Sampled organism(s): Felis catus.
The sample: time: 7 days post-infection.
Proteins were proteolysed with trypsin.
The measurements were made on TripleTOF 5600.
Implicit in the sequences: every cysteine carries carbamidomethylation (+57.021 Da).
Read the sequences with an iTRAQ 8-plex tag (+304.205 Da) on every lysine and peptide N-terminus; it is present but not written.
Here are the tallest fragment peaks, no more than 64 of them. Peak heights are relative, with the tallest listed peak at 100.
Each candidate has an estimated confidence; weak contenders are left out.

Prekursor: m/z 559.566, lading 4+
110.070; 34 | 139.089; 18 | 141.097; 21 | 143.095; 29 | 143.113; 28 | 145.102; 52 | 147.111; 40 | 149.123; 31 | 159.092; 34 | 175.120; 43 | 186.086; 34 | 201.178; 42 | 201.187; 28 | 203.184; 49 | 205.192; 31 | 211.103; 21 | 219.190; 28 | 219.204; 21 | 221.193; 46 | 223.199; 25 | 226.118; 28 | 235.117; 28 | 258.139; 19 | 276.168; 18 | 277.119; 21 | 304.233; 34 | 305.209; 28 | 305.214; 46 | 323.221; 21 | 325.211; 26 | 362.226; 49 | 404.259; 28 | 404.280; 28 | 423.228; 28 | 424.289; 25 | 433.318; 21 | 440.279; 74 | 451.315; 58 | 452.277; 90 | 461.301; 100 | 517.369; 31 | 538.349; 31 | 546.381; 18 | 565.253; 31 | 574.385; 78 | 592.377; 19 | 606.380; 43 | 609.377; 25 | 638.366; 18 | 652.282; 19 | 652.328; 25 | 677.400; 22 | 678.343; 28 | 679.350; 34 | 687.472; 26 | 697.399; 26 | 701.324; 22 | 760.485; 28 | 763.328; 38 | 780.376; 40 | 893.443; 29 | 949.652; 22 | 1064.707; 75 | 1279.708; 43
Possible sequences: {"VIKDFMIQGGDFTR": "very high"}
Modifications: only the fixed ones; Calculated mass: 2234.2343 Da; Intensity explained: 20%; Protein match: Peptidyl-prolyl cis-trans isomerase (PPIB, A0ABI8A4M7); Organism: Felis catus; Neutral mass: 2234.235 Da; Order not fixed by the main ion series: Q8-D11
Peak identities: 175.120 y1, 276.168 y2, 423.228 y3, 780.376 y7, 893.443 y8, 404.280 b1, 517.369 b2, 949.652 b3, 1064.707 b4, 606.380 b5^2+, 763.328 y7-NH3, 305.214 tag ion